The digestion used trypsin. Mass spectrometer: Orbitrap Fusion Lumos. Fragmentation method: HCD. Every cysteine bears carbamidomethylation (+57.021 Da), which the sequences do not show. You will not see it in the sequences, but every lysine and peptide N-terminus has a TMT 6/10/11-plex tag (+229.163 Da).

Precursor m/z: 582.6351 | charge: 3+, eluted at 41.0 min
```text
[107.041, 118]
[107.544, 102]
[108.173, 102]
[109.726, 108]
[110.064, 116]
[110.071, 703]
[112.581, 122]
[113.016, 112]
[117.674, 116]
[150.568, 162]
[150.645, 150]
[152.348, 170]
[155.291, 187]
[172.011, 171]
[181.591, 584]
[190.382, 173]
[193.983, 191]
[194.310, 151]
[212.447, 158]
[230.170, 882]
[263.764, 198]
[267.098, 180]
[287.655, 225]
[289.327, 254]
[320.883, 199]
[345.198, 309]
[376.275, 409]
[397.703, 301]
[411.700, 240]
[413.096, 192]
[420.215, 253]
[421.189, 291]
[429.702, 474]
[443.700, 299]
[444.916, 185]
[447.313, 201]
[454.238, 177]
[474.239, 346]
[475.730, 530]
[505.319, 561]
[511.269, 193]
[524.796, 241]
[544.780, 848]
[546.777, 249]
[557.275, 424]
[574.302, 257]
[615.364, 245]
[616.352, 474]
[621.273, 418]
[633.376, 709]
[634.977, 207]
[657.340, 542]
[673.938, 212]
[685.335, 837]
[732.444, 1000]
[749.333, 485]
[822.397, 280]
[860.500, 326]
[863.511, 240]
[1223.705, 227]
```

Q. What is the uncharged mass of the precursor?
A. 1744.883 Da; that is (m/z − 1.00728) times 3.

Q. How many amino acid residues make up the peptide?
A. Peptide length = 10 residues.

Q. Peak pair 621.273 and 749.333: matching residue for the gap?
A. Gap: 128.060 | Match: glutamine (Q) | Residue mass: 128.059

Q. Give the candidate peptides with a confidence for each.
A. DEM(ox)QHQVQEK
Certainty: 0.99
Runners-up: none close

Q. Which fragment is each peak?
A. 732.444 y4; 230.170 cleaved tag; 685.335 b4-CH4SO; 633.376 y3; 110.071 immonium H; 505.319 y2; 749.333 b4; 616.352 y3-NH3; 557.275 b3-CH4SO; 621.273 b3; 376.275 y1; 474.239 b2; 860.500 y5; 345.198 b1; 443.700 b5²⁺; 822.397 b5-CH4SO; 615.364 y3-H2O